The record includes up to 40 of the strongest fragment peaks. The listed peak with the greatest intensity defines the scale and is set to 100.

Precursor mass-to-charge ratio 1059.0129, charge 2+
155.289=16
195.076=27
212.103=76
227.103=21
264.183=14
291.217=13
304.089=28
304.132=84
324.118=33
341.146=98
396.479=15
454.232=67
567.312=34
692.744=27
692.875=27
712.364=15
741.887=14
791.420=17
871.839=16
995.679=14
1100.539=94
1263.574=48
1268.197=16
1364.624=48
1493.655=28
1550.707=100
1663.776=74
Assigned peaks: {"y6": 712.364, "y9 +PYQ": 1100.539, "y11 +TY": 1364.624, "y13 +GE": 1550.707, "y14 +I": 1663.776, "b2 +NP": 212.103, "b3 +E": 341.146, "b4 +I": 454.232, "b5 +I": 567.312, "b2-NH3": 195.076, "b3-NH3": 324.118, "int. PE": 227.103}
Top candidate: NPEIIGETYPYQYSSSIR
Assignment confidence: 90%
Other contenders: n/a
PTMs: none
Elemental formula: C95H141N23O32
Precursor error: -0.0 ppm
Intensity explained: 65%
Taxon: Bos taurus

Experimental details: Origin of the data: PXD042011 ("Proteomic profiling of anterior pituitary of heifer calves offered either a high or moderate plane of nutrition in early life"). The sample comes from Bos taurus. Enzyme used for proteolysis: trypsin. MS/MS on Q Exactive HF, fragmentation by HCD.